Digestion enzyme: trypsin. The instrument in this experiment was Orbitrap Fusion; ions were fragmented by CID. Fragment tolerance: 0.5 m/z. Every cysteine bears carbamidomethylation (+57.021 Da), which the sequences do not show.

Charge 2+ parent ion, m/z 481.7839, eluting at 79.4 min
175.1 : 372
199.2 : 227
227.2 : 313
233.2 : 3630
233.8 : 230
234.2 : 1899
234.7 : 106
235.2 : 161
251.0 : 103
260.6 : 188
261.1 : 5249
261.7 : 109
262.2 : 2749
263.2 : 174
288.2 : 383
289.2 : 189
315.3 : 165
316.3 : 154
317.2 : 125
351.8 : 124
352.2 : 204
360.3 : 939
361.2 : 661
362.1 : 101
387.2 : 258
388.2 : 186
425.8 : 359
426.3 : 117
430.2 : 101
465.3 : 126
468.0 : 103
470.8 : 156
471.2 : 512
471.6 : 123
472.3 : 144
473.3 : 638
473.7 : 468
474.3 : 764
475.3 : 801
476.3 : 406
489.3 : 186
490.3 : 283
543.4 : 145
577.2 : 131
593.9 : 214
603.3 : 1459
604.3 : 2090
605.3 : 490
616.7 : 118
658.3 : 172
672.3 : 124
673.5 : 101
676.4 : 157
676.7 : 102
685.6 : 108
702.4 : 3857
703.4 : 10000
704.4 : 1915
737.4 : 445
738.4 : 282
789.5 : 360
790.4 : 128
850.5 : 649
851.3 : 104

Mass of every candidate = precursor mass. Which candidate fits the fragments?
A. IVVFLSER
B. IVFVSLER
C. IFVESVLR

The answer is C.

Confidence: 0.99
Marked peaks:
175.1: y(1)
233.2: a(2)
261.1: b(2)
288.2: y(2)
360.3: b(3)
387.2: y(3)
471.2: b(4)-H2O
474.3: y(4)
603.3: y(5)
702.4: y(6)